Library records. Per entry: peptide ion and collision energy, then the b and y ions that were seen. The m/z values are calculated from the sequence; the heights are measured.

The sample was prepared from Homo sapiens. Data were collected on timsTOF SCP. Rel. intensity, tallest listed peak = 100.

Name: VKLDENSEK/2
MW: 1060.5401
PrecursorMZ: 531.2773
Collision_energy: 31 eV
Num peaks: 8
228.171 48 b2
341.255 55 b3
363.187 33 y3
585.324 43 b5
606.273 39 y5
721.300 100 y6
834.384 35 y7
962.479 15 y8

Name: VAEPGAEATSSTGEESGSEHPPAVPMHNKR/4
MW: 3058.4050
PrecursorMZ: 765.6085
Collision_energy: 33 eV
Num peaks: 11
391.708 94 y6++
525.267 19 b6
573.814 91 y10++
642.343 62 y11++
654.309 80 b7
725.346 66 b8
778.891 64 y14++
782.409 41 y6
826.394 59 b9
979.961 100 y18++
1074.000 43 y20++

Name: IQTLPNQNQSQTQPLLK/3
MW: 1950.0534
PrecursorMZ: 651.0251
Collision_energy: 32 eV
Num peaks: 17
242.150 28 b2
260.197 47 y2
343.198 77 b3
373.281 49 y3
456.282 100 b4
470.334 85 y4
521.798 39 y9++
553.334 29 b5
598.392 38 y5
667.377 58 b6
699.440 78 y6
748.397 50 y13++
795.436 31 b7
827.499 33 y7
914.531 28 y8
1042.589 44 y9
1156.632 36 y10

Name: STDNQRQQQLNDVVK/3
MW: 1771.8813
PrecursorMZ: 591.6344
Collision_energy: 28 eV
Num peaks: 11
304.114 70 b3
460.277 68 y4
543.750 81 b9++
574.320 62 y5
614.344 100 y10++
687.404 73 y6
714.827 59 b12++
735.395 97 y12++
792.908 74 y13++
815.462 41 y7
830.375 55 b7

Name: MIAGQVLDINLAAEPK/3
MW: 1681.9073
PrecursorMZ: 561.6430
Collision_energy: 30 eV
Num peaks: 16
244.166 92 y2
316.169 74 b3
373.190 73 b4
373.208 48 y3
428.250 27 y8++
444.245 23 y4
501.249 23 b5
515.282 100 y5
600.317 71 b6
628.366 70 y6
742.409 25 y7
828.428 32 b8
855.493 52 y8
941.512 49 b9
970.520 64 y9
1083.604 44 y10

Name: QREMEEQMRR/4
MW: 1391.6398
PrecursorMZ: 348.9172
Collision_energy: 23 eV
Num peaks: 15
285.167 41 b2
295.663 100 y4++
337.650 65 b5++
360.185 75 y5++
414.210 43 b3
424.706 93 y6++
462.261 28 y3
466.201 61 b7++
490.226 65 y7++
545.250 68 b4
554.747 58 y8++
590.319 27 y4
674.293 32 b5
848.404 44 y6
1062.434 60 b8